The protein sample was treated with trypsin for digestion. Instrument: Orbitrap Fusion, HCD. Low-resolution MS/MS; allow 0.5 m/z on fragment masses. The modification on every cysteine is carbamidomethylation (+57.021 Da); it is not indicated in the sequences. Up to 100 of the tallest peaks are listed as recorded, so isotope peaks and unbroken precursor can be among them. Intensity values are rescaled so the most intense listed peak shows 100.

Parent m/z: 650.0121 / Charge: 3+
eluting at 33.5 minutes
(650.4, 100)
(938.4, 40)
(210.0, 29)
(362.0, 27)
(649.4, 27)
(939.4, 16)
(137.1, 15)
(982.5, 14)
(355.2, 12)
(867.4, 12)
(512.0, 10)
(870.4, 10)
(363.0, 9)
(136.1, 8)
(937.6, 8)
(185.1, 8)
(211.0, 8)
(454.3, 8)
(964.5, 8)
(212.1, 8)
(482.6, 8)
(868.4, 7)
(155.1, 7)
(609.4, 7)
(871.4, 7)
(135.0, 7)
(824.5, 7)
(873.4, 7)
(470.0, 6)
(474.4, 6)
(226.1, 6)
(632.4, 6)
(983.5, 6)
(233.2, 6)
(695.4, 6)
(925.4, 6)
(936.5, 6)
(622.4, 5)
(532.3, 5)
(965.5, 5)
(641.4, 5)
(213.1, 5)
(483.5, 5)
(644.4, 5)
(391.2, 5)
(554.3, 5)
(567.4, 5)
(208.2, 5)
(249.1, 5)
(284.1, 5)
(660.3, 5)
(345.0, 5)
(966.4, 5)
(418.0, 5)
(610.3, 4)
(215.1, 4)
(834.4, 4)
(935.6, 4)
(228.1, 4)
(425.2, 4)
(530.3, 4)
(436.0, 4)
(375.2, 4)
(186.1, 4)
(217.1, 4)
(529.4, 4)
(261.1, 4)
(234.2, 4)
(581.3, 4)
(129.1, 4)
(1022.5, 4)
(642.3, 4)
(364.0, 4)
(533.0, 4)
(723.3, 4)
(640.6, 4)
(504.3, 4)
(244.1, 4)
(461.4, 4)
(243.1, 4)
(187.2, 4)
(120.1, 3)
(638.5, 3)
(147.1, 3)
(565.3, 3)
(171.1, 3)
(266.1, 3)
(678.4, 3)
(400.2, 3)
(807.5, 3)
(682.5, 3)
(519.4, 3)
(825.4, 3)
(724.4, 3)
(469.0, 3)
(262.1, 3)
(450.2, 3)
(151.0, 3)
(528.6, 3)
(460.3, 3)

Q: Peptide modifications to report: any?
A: Yes, record a heavy SILAC label on K2 and a heavy SILAC label on K18.

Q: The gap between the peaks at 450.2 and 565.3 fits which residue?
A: The match is aspartate (D): gap 115.1, residue mass 115.0.

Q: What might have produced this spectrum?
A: AK(+8.01)IEDTSNVGTEQLVAEK(+8.01) (prob. 99%)

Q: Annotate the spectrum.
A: 155.1 [y1], 284.1 [y2], 355.2 [y3], 454.3 [y4], 567.4 [y5], 695.4 [y6], 824.5 [y7], 925.4 [y8], 982.5 [y9], 208.2 [b2], 450.2 [b4], 565.3 [b5], 867.4 [b8], 137.1 [y1-H2O], 678.4 [y6-NH3], 825.4 [y7 iso1], 868.4 [b8 iso1], 983.5 [y9 iso1]

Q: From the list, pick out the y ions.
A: y1, y2, y3, y4, y5, y6, y7, y8 and y9.

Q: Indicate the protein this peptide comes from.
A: ISWI chromatin-remodeling complex ATPase ISW1 (ISW1, P38144), residues 1104 to 1121.